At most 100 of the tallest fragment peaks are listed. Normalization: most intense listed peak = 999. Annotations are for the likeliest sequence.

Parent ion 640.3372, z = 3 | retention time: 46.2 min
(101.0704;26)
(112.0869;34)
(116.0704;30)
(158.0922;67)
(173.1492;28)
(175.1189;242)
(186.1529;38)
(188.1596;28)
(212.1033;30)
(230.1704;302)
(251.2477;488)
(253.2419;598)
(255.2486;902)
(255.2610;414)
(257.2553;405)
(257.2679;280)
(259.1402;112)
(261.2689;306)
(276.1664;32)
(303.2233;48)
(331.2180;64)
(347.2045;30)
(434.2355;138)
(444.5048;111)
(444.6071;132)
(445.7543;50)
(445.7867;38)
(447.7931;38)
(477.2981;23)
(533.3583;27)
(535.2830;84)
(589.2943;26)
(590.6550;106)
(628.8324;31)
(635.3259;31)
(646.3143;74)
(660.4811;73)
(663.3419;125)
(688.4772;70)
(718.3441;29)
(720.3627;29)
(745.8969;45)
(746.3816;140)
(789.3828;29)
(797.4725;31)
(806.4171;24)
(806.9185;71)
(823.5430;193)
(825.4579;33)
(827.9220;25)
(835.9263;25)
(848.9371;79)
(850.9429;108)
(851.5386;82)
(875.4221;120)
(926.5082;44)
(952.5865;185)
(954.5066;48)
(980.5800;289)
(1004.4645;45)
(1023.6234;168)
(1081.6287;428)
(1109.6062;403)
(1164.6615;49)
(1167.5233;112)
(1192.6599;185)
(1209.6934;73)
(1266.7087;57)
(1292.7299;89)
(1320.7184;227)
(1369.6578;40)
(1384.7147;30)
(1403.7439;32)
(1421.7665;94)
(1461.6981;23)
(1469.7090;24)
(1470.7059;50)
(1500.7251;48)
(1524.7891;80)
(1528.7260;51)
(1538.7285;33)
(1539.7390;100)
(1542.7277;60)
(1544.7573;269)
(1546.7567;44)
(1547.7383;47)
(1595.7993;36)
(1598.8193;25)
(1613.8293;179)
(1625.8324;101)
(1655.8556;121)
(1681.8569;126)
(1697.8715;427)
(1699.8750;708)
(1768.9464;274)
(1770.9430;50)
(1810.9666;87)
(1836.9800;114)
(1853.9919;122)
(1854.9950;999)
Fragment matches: 175.1189 -> y1; 276.1664 -> y2; 347.2045 -> y3; 434.2355 -> y4; 535.2830 -> y5; 663.3419 -> y6; 331.2180 -> b1; 688.4772 -> b2; 851.5386 -> b3; 980.5800 -> b4; 628.8324 -> b6^2; 1384.7147 -> b7; 158.0922 -> y1-NH3; 259.1402 -> y2-NH3; 646.3143 -> y6-NH3; 746.3816 -> y7-CH4SO; 875.4221 -> y8-CH4SO; 1004.4645 -> y9-CH4SO; 1167.5233 -> y10-CH4SO; 1524.7891 -> y11-CH4SO; 1192.6599 -> b6-CH4SO; 1320.7184 -> b7-CH4SO; 1421.7665 -> b8-CH4SO; 1625.8324 -> b10-H2O; 303.2233 -> a1; 660.4811 -> a2; 823.5430 -> a3; 952.5865 -> a4; 101.0704 -> immonium Q; 112.0869 -> immonium R-NH3; 230.1704 -> whole tag
Top hit: [+229.1629]-TK[+229.1629]YEEM[+15.9949]QTSATR
Reliability: 0.99
Modified residues: a TMT 6/10/11-plex tag on the N-terminus, a TMT 6/10/11-plex tag on K2 and oxidation on M6
Chemical formula: C75[13C]8H137N19[15N]2O28S
Monoisotopic mass: 1917.9872 Da
Matched intensity: 25%
Protein match: Keratin 8 (A0A3Q2DAH1)
Residues: 309-320
Measured neutral mass: 1917.990 Da
Order taken from the database: E5-M6

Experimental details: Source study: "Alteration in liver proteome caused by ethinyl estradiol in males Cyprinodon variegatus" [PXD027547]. Sampled organism(s): Cyprinodon variegatus. Sample conditions: run type: fraction series; material: liver; sex: male; TMT mix: 5 ethinyl estradiol 100 ng/L pools and 5 solvent control (DMSO) pools; time: 7 days exposure. Proteolysis was carried out with trypsin. Note that the instrument was LTQ Orbitrap Elite.